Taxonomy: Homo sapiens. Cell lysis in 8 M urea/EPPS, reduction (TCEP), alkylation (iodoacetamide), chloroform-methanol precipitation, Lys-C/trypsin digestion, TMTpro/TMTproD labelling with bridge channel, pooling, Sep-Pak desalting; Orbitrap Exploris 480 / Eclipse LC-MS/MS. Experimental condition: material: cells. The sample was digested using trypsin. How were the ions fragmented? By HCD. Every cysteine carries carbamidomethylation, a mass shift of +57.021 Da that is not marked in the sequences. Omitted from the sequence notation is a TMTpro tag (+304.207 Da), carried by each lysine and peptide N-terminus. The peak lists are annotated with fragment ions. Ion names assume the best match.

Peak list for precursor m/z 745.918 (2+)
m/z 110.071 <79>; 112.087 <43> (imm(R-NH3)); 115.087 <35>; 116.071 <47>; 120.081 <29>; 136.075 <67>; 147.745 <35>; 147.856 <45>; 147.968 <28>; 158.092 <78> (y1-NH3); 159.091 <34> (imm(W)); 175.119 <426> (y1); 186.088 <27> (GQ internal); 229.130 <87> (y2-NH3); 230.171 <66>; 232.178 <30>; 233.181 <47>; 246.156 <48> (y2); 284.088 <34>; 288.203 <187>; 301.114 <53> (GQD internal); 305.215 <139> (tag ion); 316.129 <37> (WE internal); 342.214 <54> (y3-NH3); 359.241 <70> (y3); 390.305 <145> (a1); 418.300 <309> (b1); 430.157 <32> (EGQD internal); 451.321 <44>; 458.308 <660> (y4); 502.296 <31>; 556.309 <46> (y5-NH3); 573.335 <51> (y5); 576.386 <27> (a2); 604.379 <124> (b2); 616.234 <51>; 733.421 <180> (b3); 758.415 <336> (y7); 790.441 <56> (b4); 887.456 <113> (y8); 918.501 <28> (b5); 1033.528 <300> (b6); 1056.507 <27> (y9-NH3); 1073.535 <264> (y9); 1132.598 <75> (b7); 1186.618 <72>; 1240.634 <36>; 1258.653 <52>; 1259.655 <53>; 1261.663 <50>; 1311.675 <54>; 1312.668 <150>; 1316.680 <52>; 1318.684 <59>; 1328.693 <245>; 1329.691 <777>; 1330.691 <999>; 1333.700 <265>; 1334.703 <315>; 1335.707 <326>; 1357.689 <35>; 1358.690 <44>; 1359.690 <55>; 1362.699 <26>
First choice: LWEGQDVLAR
Estimated confidence: 0.99
Mods: only the fixed ones
Monoisotopic mass: 1489.8214 Da
Bond coverage: 9 of 9
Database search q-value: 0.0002
Taxon: Homo sapiens